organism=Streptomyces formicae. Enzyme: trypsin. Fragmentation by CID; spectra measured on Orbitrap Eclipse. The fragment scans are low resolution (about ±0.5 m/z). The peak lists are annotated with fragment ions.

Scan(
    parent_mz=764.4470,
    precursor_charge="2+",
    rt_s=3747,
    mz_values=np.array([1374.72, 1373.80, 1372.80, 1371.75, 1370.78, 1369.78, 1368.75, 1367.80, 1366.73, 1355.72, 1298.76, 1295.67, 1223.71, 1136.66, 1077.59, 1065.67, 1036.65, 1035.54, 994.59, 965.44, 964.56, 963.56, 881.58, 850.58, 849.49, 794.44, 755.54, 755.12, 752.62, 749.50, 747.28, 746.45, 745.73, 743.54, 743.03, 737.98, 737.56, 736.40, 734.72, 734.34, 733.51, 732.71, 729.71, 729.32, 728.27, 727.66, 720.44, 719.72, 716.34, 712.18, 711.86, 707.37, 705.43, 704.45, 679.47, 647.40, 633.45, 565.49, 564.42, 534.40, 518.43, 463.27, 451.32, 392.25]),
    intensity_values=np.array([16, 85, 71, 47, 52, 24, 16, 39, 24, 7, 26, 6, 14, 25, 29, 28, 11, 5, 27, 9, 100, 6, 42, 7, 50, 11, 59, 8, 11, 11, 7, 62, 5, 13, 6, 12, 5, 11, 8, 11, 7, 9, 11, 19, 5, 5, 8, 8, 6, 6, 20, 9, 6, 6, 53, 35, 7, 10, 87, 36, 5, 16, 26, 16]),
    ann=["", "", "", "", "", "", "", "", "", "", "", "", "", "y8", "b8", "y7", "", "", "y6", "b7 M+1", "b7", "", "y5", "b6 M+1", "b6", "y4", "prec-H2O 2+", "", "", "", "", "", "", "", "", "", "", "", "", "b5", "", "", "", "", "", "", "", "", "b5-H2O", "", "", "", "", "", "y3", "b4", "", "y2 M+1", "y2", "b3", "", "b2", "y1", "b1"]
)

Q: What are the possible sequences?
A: (tmtpro)-SAALSDDLK(tmtpro) (99%)

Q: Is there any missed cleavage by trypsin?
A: The peptide contains none.

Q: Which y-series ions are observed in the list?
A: y1, y2, y3, y4, y5, y6, y7 and y8.

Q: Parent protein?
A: Putative oxidoreductase (KY5_3731c, A0A291QAM4), residues 2 to 10.

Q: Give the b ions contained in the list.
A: b1, b2, b3, b4, b5, b6, b7 and b8.